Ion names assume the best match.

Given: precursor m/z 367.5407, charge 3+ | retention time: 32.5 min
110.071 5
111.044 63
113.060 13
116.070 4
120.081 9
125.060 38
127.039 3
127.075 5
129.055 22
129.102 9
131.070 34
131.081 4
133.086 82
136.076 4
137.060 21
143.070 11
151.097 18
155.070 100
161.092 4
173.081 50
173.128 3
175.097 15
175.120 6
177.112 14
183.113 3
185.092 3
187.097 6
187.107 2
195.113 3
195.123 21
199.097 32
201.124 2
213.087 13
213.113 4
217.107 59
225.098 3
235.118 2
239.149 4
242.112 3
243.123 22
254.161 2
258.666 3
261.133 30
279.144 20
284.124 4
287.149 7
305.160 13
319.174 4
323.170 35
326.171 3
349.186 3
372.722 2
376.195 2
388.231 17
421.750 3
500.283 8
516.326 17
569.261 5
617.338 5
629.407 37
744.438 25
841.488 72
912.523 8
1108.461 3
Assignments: 175.120 (y1+ +R), 388.231 (y3+ +NV), 516.326 (y4+ +K), 258.666 (y4++), 629.407 (y5+ +L), 744.438 (y6+ +D), 372.722 (y6++), 841.488 (y7+ +P), 912.523 (y8+ +A), 500.283 (y9++ +S), 242.112 (b3-H2O+), 161.092 (a2+)
Interpretation: TSAPDLKNVR (confidence 99%)
PTMs: none; Chemical formula: C46H81N15O16; Theoretical neutral mass: 1099.5986 Da; Precursor mass error: +1.5 ppm; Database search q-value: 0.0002; Taxon: Homo sapiens

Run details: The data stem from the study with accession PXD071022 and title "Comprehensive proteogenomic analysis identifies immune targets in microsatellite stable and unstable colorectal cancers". The sample was taken from Homo sapiens. Sample conditions: material: primary tumor tissue (colon); clinical group: colorectal adenocarcinoma; extract: HLA class I peptides (W6/32 immunoprecipitation). The analysis was done without digesting the sample with a protease. Instrument of acquisition: Orbitrap Ascend.